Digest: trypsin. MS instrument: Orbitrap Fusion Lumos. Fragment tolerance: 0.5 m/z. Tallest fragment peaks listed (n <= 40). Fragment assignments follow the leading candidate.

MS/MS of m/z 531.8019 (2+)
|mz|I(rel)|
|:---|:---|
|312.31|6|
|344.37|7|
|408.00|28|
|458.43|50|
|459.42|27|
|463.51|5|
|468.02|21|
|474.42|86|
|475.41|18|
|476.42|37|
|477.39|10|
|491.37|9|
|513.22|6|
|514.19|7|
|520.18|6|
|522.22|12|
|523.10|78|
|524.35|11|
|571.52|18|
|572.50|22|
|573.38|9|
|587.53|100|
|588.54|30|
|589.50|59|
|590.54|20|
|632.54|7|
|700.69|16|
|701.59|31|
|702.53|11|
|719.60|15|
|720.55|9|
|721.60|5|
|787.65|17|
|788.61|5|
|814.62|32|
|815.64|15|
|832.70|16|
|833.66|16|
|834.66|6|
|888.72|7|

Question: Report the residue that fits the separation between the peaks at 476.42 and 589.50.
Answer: The step is 113.08; leucine or isoleucine (L/I) has residue mass 113.08 and matches it.

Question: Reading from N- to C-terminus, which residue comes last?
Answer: Arginine, R.

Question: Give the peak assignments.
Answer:
y4 474.42
y5 +L 587.53
y6 +I 700.69
y7 +S 787.65
y8++ +F 468.02
b5 476.42
b6 +L 589.50
b9 +PTT 888.72
b5-H2O 458.43
b6-H2O 571.52
p-H2O++ 523.10
y4 isotope 475.41
b5 isotope 477.39
y5 isotope 588.54
b6 isotope 590.54
y7 isotope 788.61

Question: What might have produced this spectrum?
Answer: GAFSILPTTR
Estimated confidence: 99%

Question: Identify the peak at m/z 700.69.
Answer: Peak at m/z 700.69, assigned y6: the last 6 residues (ILPTTR), charge 1+.